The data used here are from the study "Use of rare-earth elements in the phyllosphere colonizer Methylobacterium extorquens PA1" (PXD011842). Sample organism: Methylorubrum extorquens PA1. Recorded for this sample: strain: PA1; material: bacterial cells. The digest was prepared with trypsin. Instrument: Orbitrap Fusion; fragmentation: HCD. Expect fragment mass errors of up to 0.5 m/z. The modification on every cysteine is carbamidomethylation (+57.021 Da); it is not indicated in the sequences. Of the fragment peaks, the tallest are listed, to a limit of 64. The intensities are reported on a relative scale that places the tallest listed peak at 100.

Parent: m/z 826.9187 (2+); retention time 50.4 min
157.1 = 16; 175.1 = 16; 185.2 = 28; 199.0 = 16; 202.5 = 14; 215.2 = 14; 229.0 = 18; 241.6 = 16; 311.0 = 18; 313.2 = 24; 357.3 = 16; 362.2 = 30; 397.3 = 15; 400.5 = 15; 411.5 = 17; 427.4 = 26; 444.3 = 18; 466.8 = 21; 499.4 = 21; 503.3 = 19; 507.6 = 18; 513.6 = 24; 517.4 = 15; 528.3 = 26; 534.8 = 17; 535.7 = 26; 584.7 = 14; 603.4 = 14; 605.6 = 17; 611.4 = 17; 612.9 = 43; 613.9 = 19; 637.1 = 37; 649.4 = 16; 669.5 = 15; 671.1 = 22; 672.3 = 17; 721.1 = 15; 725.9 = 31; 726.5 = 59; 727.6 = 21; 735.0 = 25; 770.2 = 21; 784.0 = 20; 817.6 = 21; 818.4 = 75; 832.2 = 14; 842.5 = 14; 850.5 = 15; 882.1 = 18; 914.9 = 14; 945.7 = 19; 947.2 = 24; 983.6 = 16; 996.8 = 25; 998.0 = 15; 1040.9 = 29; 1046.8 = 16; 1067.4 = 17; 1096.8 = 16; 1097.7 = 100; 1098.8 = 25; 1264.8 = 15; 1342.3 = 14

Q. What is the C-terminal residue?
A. Lysine, symbol K.

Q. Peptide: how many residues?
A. 16 residues.

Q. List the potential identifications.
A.
1. LAQGWGGGAGWHLSQK | 0.90

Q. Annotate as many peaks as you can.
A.
m/z 1097.7: y(11)
m/z 818.4: prec-H2O²⁺
m/z 725.9: y(14)-H2O²⁺
m/z 362.2: y(3)
m/z 185.2: b(2)
m/z 528.3: a(5)
m/z 1098.8: y(11) 13C
m/z 735.0: y(14)²⁺
m/z 313.2: b(3)
m/z 671.1: y(13)²⁺
m/z 983.6: y(9)
m/z 157.1: a(2)

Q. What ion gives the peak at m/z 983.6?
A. The peak at m/z 983.6 belongs to y(9), i.e. the last 9 residues (GAGWHLSQK), charge 1+.

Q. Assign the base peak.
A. m/z 1097.7: y(11), the last 11 residues (GGGAGWHLSQK), charge 1+.